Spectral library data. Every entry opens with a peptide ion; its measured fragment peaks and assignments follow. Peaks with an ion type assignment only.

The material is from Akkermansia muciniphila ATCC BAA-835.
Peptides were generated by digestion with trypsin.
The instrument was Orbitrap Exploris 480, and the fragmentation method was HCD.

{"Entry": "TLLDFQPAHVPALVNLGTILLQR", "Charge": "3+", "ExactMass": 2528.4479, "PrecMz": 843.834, "ions": {"101.071": [21, "Q immonium"],"110.071": [32, "H immonium"],"120.081": [52, "F immonium"],"175.120": [24, "y1"],"187.144": [75, "a2"],"215.139": [49, "b2"],"306.155": [15, "PAH internal"],"405.224": [15, "PAHV internal"],"416.262": [11, "y3"],"443.251": [15, "b4"],"529.346": [19, "y4"],"702.386": [18, "b13^2"],"718.370": [11, "b6"],"743.486": [14, "y6"],"800.503": [100, "y7"],"886.473": [12, "b8"],"906.540": [19, "y17^2"],"913.597": [27, "y8"],"1027.626": [56, "y9"],"1122.588": [21, "b10"],"1126.690": [18, "y10"],"1158.184": [32, "y21^2"],"1290.681": [13, "b12"],"1407.869": [50, "y13"]}}
Estimated confidence: very likely